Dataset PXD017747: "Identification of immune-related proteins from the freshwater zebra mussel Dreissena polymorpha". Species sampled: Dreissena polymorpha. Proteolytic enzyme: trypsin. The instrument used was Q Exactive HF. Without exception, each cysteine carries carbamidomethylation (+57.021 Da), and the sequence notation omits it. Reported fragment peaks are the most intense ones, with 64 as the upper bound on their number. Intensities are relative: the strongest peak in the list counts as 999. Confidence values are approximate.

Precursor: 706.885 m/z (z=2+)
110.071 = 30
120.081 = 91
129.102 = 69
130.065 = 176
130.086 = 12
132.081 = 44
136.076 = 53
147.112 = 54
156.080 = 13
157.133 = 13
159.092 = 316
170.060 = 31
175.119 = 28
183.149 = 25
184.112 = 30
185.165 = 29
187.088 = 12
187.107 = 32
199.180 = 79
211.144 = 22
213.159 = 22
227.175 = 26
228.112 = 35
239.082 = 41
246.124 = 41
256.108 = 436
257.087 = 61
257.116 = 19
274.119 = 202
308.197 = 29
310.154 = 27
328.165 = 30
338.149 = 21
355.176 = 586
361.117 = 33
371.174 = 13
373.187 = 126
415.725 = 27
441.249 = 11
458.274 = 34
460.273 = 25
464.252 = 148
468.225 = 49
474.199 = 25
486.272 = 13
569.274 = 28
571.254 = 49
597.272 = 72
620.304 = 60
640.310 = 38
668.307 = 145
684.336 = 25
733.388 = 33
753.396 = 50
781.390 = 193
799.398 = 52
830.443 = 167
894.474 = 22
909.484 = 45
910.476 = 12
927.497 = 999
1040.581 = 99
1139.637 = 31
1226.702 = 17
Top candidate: WSVLPPLCEAIK - 0.99
Molecular formula: C66H105N15O17S; Matched intensity: 76%; Bond coverage: 8 of 11; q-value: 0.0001; From protein: Sushi, von Willebrand factor type A, EGF and pentraxin domain-containing protein 1 (DPMN_082572, A0A9D3Y9H7); Taxon: Dreissena polymorpha; Observed mass: 1411.755 Da; Stretches of unproven order: W1-S2, E9-I11
Annotated peaks: 147.11 = y1; 460.27 = y4; 620.30 = y5; 733.39 = y6; 830.44 = y7; 415.73 = y7++; 927.50 = y8; 464.25 = y8++; 1040.58 = y9; 274.12 = b2; 373.19 = b3; 486.27 = b4; 129.10 = y1-H2O; 130.09 = y1-NH3; 909.48 = y8-H2O; 910.48 = y8-NH3; 256.11 = b2-H2O; 355.18 = b3-H2O; 246.12 = a2; 458.27 = a4; 183.15 = int(LP-CO); 185.17 = int(VL-CO); 187.11 = int(SV); 211.14 = int(LP); 213.16 = int(VL); 308.20 = int(LPP); 361.12 = int(CEA); 371.17 = int(PLC); 468.23 = int(PPLC); 474.20 = int(LCEA); 571.25 = int(PLCEA); 597.27 = int(PPLCE); 668.31 = int(PPLCEA); 684.34 = int(PLCEAI); 159.09 = immonium W